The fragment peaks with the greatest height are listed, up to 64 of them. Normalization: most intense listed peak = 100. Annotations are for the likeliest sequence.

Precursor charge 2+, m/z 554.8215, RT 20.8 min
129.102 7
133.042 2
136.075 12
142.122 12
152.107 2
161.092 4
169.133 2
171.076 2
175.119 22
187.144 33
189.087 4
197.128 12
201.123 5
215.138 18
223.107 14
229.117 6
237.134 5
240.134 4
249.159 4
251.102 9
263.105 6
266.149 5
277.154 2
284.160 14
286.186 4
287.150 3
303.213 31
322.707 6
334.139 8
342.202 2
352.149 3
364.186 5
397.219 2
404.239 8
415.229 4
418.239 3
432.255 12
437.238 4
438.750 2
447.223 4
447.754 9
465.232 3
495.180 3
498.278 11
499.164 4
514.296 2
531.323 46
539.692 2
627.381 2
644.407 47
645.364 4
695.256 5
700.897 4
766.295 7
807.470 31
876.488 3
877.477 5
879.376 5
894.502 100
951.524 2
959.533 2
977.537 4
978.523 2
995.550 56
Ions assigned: {"175.119": "y1 +R", "303.213": "y2 +K", "432.255": "y3 +E", "531.323": "y4 +V", "644.407": "y5 +I", "322.707": "y5++", "807.470": "y6 +Y", "404.239": "y6++", "894.502": "y7 +S", "447.754": "y7++", "995.550": "y8 +T", "498.278": "y8++", "215.138": "b2 +IT", "465.232": "b4 +SY", "286.186": "y2-NH3", "415.229": "y3-NH3", "514.296": "y4-NH3", "627.381": "y5-NH3", "876.488": "y7-H2O", "877.477": "y7-NH3", "438.750": "y7-H2O++", "977.537": "y8-H2O", "978.523": "y8-NH3", "197.128": "b2-H2O", "284.160": "b3-H2O", "447.223": "b4-H2O", "187.144": "a2", "437.238": "a4", "161.092": "TS-CO internal", "171.076": "TS-H2O internal", "189.087": "TS internal", "201.123": "VE-CO internal", "223.107": "SY-CO internal", "229.117": "VE internal", "249.159": "YI-CO internal", "251.102": "SY internal", "277.154": "YI internal", "334.139": "TSY-H2O internal", "342.202": "IVE internal", "352.149": "TSY internal", "364.186": "SYI internal", "136.075": "imm. Y"}
Best hit: ITSYIVEKR
Certainty: confident
Chemical formula: C50H85N13O15
Calculated mass: 1107.6288 Da
Error: -0.3 ppm
Explained intensity: 86%
Bond coverage: 8 of 8
Protein: Titin (TTN, Q8WZ42)
Residues: 22315-22323
Taxon: Homo sapiens
Measured neutral mass: 1107.628 Da
Order taken from the database: none

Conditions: This one is from Homo sapiens. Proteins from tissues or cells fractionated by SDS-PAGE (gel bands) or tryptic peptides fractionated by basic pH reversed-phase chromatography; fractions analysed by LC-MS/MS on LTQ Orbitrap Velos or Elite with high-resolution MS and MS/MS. Sample conditions: clinical group: histologically normal; time: fetal; material: heart; extract: basic reversed-phase peptide fractionation; method: basic reversed-phase fractionation, LTQ Orbitrap Elite; fraction: 04. The proteins were cleaved with trypsin. Fragment ions were generated by HCD.